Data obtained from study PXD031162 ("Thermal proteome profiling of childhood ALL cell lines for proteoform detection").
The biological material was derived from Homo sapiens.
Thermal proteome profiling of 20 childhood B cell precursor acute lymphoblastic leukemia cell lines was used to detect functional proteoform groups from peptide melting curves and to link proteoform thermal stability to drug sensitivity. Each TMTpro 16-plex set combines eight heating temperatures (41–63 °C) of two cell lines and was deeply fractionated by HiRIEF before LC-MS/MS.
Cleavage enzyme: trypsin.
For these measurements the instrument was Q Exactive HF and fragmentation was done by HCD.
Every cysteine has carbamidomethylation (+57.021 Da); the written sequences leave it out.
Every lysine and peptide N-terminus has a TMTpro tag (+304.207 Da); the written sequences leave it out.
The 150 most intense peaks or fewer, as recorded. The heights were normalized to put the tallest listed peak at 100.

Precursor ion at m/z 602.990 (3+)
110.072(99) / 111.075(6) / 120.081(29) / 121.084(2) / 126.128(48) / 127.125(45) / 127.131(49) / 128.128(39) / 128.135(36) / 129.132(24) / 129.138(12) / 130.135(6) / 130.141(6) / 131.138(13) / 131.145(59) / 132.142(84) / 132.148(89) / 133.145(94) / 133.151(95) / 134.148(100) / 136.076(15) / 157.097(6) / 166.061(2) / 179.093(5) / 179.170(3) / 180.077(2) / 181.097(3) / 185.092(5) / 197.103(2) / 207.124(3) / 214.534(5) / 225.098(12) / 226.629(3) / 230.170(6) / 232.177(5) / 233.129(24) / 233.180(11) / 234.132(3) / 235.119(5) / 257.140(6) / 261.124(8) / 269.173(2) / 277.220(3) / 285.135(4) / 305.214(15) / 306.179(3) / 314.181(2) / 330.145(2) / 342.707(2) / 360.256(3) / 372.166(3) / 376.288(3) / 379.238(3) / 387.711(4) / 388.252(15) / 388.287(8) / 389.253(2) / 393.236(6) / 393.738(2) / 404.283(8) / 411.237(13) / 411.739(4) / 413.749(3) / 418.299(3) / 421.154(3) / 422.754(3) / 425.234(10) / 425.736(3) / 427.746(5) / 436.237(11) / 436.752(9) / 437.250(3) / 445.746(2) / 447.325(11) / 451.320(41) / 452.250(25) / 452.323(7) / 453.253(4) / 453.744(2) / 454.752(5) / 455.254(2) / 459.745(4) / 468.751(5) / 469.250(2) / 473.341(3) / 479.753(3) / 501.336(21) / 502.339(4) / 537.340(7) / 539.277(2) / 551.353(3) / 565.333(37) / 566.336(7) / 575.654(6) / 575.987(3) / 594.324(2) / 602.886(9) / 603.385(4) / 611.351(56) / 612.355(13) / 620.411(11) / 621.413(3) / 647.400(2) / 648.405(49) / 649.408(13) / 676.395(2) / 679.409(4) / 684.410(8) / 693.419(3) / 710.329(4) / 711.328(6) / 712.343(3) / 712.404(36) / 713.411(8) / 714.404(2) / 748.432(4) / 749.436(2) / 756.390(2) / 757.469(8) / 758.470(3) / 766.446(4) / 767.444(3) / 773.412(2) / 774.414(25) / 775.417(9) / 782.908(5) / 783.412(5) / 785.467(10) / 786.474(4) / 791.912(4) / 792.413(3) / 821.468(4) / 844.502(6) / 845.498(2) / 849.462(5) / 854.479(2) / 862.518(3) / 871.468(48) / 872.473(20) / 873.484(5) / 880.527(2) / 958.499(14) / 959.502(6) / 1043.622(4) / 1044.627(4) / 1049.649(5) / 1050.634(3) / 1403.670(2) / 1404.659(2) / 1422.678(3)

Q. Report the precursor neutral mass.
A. It is 1805.948 Da, since (m/z − 1.00728) × 3 gives that value.

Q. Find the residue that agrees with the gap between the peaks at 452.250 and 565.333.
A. The spacing of 113.083 matches leucine or isoleucine (L/I), whose residue mass is 113.084.

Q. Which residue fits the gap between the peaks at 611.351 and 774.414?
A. Gap 163.063: tyrosine (Y), residue mass 163.063.

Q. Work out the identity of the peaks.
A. 451.320: y1, 611.351: y2, 306.179: y2 2+, 774.414: y3, 387.711: y3 2+, 871.468: y4, 436.237: y4 2+, 958.499: y5, 479.753: y5 2+, 452.250: b1, 565.333: b2, 712.404: b3, 849.462: b4, 425.234: b4 2+, 468.751: b5 2+, 594.324: y2-NH3, 539.277: y6-H2O 2+, 501.336: b2-CH4SO, 648.405: b3-CH4SO, 785.467: b4-CH4SO, 459.745: b5-H2O 2+, 537.340: a2, 684.410: a3, 821.468: a4, 157.097: int(SP-CO), 185.092: int(SP), 197.103: int(HS-CO), 225.098: int(HS), 233.129: int(PY-CO), 257.140: int(FH-CO), 261.124: int(PY), 285.135: int(FH), 372.166: int(FHS), 421.154: int(PYC), 110.072: imm(H), 120.081: imm(F), 136.076: imm(Y), 305.214: intact tag, 126.128: reporter, 127.125: reporter, 127.131: reporter, 128.128: reporter, 128.135: reporter, 129.132: reporter, 129.138: reporter, 130.135: reporter, 130.141: reporter, 131.138: reporter, 131.145: reporter, 132.142: reporter, 132.148: reporter, 133.145: reporter, 133.151: reporter, 134.148: reporter, 111.075: imm(H) M+1, 121.084: imm(F) M+1, 234.132: int(PY-CO) M+1, 425.736: b4 2+ M+1, 452.323: y1 M+1, 453.253: b1 M+1, 469.250: b5 2+ M+1, 502.339: b2-CH4SO M+1, 566.336: b2 M+1, 612.355: y2 M+1, 649.408: b3-CH4SO M+1, 713.411: b3 M+1, 775.417: y3 M+1, 786.474: b4-CH4SO M+1, 872.473: y4 M+1, 959.502: y5 M+1

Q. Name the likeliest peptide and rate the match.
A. M[+15.9949]IFHSPYCK, almost certain

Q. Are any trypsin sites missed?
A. It has none.

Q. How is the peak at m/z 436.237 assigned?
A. You are looking at y4 2+ at m/z 436.237, which corresponds to the last 4 residues (PYCK), charge 2+.

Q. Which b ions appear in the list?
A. b1, b2, b3, b4 and b5.

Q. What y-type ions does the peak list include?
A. y1, y2, y3, y4 and y5.